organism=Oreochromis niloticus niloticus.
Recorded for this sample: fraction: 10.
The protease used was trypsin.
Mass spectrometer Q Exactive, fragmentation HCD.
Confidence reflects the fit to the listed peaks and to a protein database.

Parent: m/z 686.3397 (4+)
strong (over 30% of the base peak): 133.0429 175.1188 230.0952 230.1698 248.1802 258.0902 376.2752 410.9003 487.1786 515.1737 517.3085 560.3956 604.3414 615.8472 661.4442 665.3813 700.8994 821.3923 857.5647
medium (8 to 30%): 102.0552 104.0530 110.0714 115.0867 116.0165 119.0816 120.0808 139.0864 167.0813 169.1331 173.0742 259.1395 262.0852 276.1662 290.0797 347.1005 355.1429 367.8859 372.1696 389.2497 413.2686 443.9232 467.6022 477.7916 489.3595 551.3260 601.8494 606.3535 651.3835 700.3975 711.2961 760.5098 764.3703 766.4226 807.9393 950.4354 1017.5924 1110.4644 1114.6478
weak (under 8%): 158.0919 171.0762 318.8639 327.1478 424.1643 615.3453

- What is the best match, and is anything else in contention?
  1. [TMT6plex]-TK[TMT6plex]HEFEVAMTC[Carbamidomethyl]EGC[Carbamidomethyl]SGAITR (secure, 99%)

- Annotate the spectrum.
  y1 +R (175.1188) | y2 +T (276.1662) | y3 +I (389.2497) | y5 +GA (517.3085) | y6 +S (604.3414) | y7 +C[Carbamidomethyl] (764.3703) | y8 +G (821.3923) | y9 +E (950.4354) | y10 +C[Carbamidomethyl] (1110.4644) | b3 2+ +[TMT6plex]-TK[TMT6plex]H (413.2686) | b4 2+ +E (477.7916) | b4 3+ (318.8639) | b5 2+ +F (551.3260) | b5 3+ (367.8859) | b6 2+ +E (615.8472) | b6 3+ (410.9003) | b7 2+ +V (665.3813) | b7 3+ (443.9232) | b8 2+ +A (700.8994) | b8 3+ (467.6022) | b9 2+ +M (766.4226) | y1-NH3 (158.0919) | y2-NH3 (259.1395) | b10-H2O 2+ (807.9393) | int TC[Carbamidomethyl] (262.0852) | int C[Carbamidomethyl]E (290.0797) | int C[Carbamidomethyl]EG (347.1005) | Imm-E (102.0552) | Imm-M (104.0530) | Imm-H (110.0714) | Imm-F (120.0808) | Imm-C(cam) (133.0429) | intact tag (230.1698)

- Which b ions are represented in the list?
  b3, b4, b5, b6, b7, b8 and b9.